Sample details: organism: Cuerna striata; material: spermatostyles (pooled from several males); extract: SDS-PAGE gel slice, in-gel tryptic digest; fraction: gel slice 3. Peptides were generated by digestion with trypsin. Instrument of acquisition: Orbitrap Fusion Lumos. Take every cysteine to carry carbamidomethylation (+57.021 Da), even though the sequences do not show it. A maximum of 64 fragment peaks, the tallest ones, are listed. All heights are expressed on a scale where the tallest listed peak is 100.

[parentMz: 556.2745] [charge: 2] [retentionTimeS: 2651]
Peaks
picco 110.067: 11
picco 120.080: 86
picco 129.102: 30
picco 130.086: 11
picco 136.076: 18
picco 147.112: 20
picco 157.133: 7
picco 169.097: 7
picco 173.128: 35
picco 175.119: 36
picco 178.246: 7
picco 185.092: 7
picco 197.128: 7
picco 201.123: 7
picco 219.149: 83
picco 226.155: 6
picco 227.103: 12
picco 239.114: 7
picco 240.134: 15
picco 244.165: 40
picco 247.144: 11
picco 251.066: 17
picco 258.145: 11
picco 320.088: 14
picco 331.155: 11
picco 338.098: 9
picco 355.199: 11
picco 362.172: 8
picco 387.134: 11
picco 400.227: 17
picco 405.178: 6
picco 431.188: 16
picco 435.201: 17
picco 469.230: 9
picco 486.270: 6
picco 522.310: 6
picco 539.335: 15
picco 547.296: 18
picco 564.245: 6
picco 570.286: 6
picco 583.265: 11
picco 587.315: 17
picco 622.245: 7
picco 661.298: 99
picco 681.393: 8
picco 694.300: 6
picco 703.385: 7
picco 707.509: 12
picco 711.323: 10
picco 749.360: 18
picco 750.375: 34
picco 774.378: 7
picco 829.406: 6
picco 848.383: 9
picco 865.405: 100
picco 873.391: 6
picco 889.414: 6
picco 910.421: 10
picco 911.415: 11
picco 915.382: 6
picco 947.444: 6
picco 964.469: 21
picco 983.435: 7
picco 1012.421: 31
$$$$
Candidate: FVDYTNQPK
Estimated confidence: firm
Other possibilities: -
Modified residues: none; Formula: C51H74N12O16; Backbone bonds with an ion: 7 of 8
Identified fragments: y1 +K = 147.112, y2 +P = 244.165, y4 +NQ = 486.270, y5 +T = 587.315, y6 +Y = 750.375, y7 +D = 865.405, y8 +V = 964.469, b2 +FV = 247.144, b3 +D = 362.172, y1-H2O = 129.102, y1-NH3 = 130.086, y2-H2O = 226.155, y3-NH3 = 355.199, y5-NH3 = 570.286, y7-NH3 = 848.383, a2 = 219.149, Imm-F = 120.080, Imm-Y = 136.076